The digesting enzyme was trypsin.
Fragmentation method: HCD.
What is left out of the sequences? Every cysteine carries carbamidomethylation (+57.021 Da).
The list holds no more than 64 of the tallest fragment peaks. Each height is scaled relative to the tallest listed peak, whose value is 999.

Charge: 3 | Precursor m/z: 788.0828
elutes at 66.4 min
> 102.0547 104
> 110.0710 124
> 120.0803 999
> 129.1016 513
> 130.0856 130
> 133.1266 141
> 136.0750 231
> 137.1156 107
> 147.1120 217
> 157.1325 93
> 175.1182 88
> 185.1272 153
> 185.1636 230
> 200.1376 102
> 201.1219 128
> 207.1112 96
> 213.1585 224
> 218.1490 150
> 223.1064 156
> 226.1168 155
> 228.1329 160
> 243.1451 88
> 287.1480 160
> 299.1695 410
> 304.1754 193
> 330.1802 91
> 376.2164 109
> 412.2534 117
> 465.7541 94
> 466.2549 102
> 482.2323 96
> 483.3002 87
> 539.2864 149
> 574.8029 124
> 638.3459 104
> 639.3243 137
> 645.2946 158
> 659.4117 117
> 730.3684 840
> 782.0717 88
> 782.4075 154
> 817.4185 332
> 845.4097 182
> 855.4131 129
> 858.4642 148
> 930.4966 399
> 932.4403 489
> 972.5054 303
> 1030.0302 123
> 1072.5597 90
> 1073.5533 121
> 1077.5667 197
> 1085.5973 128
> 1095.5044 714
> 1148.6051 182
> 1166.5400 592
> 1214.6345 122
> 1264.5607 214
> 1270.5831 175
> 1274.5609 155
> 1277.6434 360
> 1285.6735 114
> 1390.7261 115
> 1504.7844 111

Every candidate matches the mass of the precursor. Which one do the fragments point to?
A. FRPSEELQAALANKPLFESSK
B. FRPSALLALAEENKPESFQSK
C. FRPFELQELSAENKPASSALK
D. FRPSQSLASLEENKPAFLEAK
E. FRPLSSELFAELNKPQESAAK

Result: E, FRPLSSELFAELNKPQESAAK. Totals of matched b and y ions: 4 for A, 4 for B, 4 for C, 6 for D and 22 for E.

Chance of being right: 99%
Assignments:
102.0547,imm(E)
120.0803,imm(F)
129.1016,y1-H2O
130.0856,y1-NH3
147.1120,y1
200.1376,y2-H2O
201.1219,y2-NH3
218.1490,y2
226.1168,internal PQ
228.1329,internal LN
243.1451,internal NK
287.1480,b2-NH3
304.1754,b2
376.2164,y4
465.7541,b8++
466.2549,b8++ isotope
539.2864,b9++
574.8029,b10++
639.3243,b11++
730.3684,y7
782.0717,parent-H2O+++
782.4075,parent-NH3+++
817.4185,b7
858.4642,y8
930.4966,b8
972.5054,y9
1030.0302,y19++
1077.5667,b9
1085.5973,y10
1148.6051,b10
1214.6345,y11
1277.6434,b11
1285.6735,y12
1390.7261,b12
1504.7844,b13